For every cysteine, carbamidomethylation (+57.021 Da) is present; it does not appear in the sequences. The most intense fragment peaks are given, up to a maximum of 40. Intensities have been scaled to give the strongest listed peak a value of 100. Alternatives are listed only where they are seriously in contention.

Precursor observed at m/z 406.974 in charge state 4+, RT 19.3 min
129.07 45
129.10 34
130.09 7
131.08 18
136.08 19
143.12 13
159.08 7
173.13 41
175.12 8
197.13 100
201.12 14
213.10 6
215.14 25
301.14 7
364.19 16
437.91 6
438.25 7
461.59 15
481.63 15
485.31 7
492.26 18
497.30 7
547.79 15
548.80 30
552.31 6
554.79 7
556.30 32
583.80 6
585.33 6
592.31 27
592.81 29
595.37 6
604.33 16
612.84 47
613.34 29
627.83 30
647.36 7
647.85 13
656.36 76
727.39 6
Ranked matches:
1. EIASLIRDTERHGK, strong, 90%
Mods: none; Calculated monoisotopic mass: 1623.8693 Da; Bonds covered: 6 of 13; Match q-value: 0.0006
Ion assignments: 129.10 = y1-H2O; 130.09 = y1-NH3; 215.14 = a2; 364.19 = y6(2+); 437.91 = y11(3+); 438.25 = y11(3+) isotope; 461.59 = y12(3+); 497.30 = y4; 547.79 = y9-NH3(2+); 556.30 = y9(2+); 604.33 = y10-NH3(2+); 612.84 = y10(2+); 647.36 = y11-H2O(2+); 647.85 = y11-NH3(2+); 656.36 = y11(2+); 727.39 = y6

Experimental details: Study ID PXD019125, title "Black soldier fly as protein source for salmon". Sample origin: Salmo salar. Sample conditions: material: skin mucus; time: 7 weeks of feeding. Proteolysis: trypsin. MS/MS on Q Exactive, fragmentation by HCD.